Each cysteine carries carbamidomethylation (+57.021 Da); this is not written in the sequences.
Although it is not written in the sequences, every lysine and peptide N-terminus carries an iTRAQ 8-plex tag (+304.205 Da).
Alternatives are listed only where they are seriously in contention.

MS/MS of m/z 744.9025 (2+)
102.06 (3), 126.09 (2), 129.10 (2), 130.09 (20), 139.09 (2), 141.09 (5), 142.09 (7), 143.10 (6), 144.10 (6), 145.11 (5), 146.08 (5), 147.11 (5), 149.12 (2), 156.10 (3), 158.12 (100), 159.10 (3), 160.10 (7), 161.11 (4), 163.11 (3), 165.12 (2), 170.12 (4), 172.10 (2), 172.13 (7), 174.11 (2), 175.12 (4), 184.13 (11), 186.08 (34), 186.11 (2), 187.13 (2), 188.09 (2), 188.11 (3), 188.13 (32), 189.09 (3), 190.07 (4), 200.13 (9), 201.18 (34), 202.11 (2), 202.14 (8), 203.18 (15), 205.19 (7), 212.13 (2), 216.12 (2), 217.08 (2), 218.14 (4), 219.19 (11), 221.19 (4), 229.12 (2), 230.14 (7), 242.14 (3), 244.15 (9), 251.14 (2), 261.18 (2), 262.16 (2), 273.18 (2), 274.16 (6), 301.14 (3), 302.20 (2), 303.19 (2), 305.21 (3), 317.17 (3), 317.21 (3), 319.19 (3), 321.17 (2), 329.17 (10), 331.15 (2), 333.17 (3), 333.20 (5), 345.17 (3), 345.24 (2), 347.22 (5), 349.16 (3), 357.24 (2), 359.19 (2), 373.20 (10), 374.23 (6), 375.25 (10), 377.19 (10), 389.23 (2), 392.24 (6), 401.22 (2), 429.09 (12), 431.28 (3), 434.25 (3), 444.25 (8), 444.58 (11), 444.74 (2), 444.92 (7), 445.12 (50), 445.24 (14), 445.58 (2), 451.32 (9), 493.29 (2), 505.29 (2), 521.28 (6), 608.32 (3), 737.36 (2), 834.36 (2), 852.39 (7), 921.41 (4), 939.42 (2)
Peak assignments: 451.32 [y1 +K]; 392.24 [b1 +S]; 521.28 [b2 +E]; 608.32 [b3 +S]; 737.36 [b4 +E]; 852.39 [b5 +D]; 939.42 [b6 +S]; 921.41 [b6-H2O]; 493.29 [a2]; 102.06 [imm. E]; 305.21 [whole tag]
Rank 1: SESEDSVK
Probability: 0.90
PTMs: only the fixed ones; Molecular formula: C48[13C]14H105N15[15N]2O24; Calculated monoisotopic mass: 1487.7929 Da; Precursor error: -1.6 ppm; Matched intensity: 7%; Measured neutral mass: 1487.790 Da; Stretches of unproven order: none

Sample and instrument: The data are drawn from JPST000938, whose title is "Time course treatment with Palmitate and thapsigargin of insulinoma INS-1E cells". Source organism: Rattus rattus. Experimental condition: material: INS-1E insulinoma cells; strain: INS-1E. The sample was digested using trypsin. Setup: LTQ Orbitrap Velos, HCD.